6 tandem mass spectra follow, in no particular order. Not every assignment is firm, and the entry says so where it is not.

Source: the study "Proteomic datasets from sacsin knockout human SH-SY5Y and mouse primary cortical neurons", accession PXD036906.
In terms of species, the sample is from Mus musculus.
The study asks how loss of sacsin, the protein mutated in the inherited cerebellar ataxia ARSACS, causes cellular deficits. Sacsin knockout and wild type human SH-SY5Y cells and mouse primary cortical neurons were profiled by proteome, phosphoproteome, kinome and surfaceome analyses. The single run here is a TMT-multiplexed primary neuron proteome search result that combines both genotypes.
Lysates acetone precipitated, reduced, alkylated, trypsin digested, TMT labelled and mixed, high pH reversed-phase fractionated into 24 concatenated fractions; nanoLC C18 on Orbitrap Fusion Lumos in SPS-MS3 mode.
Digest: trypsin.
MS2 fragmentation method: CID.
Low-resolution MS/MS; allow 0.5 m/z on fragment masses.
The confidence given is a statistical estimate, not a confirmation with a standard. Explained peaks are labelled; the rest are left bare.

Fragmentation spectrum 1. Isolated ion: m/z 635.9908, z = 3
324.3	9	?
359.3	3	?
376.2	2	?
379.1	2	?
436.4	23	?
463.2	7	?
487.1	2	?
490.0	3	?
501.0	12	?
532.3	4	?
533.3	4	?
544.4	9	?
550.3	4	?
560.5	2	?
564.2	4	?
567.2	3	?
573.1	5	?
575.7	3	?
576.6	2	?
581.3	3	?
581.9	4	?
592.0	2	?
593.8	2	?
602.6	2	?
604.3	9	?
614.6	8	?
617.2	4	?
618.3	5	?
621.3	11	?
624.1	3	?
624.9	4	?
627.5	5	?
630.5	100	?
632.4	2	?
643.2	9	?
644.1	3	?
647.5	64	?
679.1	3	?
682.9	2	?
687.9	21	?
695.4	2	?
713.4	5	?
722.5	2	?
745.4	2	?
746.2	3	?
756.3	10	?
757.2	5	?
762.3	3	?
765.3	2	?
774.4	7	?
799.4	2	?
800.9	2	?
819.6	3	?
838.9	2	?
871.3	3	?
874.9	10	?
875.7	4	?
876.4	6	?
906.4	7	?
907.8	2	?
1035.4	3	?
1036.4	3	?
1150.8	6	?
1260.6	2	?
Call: unknown

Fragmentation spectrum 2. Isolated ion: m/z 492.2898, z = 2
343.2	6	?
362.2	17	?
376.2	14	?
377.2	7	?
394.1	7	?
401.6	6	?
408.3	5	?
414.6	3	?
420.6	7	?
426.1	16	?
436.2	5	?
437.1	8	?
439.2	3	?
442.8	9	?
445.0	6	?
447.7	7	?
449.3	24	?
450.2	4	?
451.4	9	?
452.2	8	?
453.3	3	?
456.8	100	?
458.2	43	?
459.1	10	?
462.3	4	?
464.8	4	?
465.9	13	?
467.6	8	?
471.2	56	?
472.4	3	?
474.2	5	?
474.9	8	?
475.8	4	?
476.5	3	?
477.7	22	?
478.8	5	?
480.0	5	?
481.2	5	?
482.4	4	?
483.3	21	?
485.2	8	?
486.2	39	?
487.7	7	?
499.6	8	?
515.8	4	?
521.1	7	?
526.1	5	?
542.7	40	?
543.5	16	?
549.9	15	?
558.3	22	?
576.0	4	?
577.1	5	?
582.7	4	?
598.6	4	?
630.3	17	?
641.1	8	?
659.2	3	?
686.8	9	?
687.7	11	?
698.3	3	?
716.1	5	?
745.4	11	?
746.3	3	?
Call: unknown

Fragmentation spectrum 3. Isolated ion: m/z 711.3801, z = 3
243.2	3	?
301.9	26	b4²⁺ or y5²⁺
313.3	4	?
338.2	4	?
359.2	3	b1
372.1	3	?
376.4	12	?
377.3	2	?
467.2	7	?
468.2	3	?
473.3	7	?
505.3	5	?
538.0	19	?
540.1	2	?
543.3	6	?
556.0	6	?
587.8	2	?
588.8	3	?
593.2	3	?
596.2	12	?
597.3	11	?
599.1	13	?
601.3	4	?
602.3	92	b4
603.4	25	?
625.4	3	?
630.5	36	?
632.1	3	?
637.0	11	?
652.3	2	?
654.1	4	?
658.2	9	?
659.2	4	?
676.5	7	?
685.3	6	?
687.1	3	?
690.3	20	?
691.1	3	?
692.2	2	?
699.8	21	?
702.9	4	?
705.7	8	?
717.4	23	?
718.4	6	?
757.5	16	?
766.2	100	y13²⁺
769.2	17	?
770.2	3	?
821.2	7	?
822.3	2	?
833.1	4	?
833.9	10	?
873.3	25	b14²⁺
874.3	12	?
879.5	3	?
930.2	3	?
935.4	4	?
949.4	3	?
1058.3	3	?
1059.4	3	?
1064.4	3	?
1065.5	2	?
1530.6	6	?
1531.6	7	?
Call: (tmt)-EGADISQRTGRESEVLR (0.50)

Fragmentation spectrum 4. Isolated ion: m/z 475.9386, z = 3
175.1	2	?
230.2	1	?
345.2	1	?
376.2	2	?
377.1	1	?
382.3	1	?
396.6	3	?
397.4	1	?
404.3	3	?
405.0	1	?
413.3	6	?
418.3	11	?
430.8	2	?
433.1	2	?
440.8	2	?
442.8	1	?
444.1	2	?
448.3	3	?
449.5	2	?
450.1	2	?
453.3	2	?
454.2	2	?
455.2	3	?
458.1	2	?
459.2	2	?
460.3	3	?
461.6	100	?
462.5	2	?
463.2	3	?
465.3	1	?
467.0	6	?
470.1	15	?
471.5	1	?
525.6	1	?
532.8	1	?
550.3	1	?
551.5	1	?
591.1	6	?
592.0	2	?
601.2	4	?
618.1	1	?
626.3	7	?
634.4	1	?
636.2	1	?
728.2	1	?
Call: unidentified

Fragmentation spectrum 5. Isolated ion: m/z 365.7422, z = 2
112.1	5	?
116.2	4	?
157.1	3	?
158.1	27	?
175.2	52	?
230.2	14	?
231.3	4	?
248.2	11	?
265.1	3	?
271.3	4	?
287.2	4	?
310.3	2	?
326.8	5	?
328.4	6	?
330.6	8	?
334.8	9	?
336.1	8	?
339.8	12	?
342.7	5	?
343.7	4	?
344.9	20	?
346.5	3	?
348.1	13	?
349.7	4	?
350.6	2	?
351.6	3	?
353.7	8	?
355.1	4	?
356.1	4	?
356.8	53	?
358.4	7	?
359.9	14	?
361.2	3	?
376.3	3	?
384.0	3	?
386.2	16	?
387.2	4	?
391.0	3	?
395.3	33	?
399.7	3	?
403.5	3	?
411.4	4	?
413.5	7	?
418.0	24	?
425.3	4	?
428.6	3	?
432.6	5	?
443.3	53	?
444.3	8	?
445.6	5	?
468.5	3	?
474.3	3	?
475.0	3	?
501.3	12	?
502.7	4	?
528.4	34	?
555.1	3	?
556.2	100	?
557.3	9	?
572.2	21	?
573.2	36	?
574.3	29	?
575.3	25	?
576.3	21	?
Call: unassigned

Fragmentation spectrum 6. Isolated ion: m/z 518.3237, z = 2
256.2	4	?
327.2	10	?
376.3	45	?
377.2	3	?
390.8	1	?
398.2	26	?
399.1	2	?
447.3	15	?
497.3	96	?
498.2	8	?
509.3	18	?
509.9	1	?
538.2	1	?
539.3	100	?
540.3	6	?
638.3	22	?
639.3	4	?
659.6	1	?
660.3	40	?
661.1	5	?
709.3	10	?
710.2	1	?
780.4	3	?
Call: unidentified